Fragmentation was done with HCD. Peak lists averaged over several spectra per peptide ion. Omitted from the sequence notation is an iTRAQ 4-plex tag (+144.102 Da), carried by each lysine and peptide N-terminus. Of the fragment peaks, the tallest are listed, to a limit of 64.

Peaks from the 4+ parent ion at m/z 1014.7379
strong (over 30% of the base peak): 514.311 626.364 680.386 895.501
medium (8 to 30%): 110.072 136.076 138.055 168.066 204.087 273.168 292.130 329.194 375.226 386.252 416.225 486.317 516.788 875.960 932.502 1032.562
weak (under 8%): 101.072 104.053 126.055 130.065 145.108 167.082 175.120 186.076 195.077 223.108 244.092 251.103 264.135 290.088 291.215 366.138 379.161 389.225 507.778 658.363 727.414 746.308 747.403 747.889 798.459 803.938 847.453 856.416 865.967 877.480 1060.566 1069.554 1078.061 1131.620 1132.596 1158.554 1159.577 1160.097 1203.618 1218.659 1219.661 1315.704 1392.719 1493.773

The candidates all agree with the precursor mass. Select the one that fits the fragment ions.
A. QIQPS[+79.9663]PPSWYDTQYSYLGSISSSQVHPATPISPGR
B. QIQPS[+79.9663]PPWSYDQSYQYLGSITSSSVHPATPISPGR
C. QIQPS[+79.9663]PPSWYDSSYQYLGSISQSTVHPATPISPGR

Answer: B
Counting the matched b and y ions gives 13 for A, 22 for B and 13 for C.

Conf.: almost certain
Peak annotations: immonium Q 101.072; immonium H 110.072; immonium Y 136.076; tag ion 145.108; y_1+ 175.120; SY-CO internal 223.108; DQ internal 244.092; SY internal 251.103; YQ-CO internal 264.135; b_1+ 273.168; YQ internal 292.130; y_3+ 329.194; QSY internal 379.161; b_2+ 386.252; y_4+ 416.225; a_3+ 486.317; y_10-H2O++ 507.778; b_3+ 514.311; y_10++ 516.788; y_6+ 626.364; b_5-H3PO4+ 680.386; y_7+ 727.414; PPWSYD internal 746.308; y_8+ 798.459; y_16++ 803.938; y_17++ 847.453; y_18++ 875.960; y_9-H2O+ 877.480; y_9+ 895.501; y_19++ 932.502; y_10+ 1032.562; b_8-H3PO4+ 1060.566; y_21-NH3++ 1069.554; y_21++ 1078.061; y_11+ 1131.620; b_8+ 1158.554; b_8+ 13C 1159.577; y_12+ 1218.659; y_12+ 13C 1219.661; y_14+ 1392.719; y_15+ 1493.773